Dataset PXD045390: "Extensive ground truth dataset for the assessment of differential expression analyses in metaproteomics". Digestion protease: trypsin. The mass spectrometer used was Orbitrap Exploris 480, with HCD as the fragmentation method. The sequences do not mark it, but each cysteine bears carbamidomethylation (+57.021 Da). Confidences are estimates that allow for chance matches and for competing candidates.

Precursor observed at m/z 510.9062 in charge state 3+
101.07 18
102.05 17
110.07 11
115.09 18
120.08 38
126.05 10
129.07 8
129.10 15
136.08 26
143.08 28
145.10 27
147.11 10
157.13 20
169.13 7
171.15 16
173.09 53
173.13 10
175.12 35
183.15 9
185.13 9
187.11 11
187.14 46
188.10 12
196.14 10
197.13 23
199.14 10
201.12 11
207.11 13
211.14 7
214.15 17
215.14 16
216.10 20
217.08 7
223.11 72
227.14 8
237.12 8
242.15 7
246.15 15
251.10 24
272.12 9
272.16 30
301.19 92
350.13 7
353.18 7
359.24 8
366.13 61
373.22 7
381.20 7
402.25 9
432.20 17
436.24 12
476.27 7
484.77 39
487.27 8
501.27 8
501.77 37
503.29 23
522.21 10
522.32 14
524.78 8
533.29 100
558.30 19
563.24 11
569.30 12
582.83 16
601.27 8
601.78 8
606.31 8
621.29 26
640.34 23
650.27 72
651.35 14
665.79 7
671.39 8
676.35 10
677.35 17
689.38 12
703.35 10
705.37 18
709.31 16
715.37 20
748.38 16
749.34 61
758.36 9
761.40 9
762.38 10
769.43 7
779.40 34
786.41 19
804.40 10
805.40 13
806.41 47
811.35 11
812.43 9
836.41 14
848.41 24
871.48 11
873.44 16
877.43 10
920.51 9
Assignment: ISEVEECHMIAGR - 0.90
Mods: only the fixed ones
Elemental formula: C62H103N19O22S2
Mass error: +0.1 ppm
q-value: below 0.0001
Stretches of unproven order: V4-G12
Annotation:
102.05 → imm(E)
110.07 → imm(H)
173.13 → a2
175.12 → y1
201.12 → b2
601.27 → y10^2
665.79 → y11^2
709.31 → y12^2
Probably mixed in: TAVVSMPCR (2+), giving b2 173.09, b3 272.16, y3 432.20, y4 563.24, y5 650.27, y6 749.34, y7 848.41